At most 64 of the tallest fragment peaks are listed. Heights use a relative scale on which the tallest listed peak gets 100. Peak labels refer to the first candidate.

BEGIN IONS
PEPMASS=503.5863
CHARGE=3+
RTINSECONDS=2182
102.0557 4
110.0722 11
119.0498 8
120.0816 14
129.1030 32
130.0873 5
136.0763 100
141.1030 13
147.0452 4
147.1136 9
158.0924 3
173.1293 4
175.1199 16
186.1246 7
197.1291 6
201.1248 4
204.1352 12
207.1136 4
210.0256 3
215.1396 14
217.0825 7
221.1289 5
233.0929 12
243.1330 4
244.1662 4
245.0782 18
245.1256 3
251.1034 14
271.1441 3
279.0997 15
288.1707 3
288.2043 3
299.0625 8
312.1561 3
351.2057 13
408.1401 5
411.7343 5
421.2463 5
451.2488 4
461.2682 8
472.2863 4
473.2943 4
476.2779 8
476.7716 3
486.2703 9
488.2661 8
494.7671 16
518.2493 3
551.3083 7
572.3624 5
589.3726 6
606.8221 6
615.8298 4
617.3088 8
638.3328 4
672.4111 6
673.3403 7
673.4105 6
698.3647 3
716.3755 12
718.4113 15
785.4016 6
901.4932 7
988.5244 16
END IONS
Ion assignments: 147.1136: y1 +K, 204.1352: y2 +G, 351.2057: y3 +F, 488.2661: y4 +H, 617.3088: y5 +E, 716.3755: y6 +V, 901.4932: y8 +GK, 451.2488: y8(2+), 988.5244: y9 +S, 494.7671: y9(2+), 551.3083: y10(2+) +I, 615.8298: y11(2+) +E, 673.3403: y12(2+) +D, 279.0997: b2 +YD, 408.1401: b3 +E, 129.1030: y1-H2O, 130.0873: y1-NH3, 186.1246: y2-H2O, 698.3647: y6-H2O, 606.8221: y11-H2O(2+), 251.1034: a2, 173.1293: int(IS-CO), 201.1248: int(IS), 215.1396: int(EI-CO), 217.0825: int(DE-CO), 243.1330: int(EI), 245.0782: int(DE), 102.0557: E immonium, 110.0722: H immonium, 120.0816: F immonium, 136.0763: Y immonium
Potential peptides:
  YDEISGKVEHFGK (99%)
Modified residues: none; Formula: C68H101N17O22; Calculated monoisotopic mass: 1507.7307 Da; Matched intensity: 66%; Cleavages seen: 11 of 12; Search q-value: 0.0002; Residues whose order the peaks leave open: G6-K7

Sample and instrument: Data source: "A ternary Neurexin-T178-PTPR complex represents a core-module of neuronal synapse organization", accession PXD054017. Organisms in this study: Mus musculus and Rattus norvegicus. The protein sample was treated with trypsin for digestion. The data were collected using HCD fragmentation.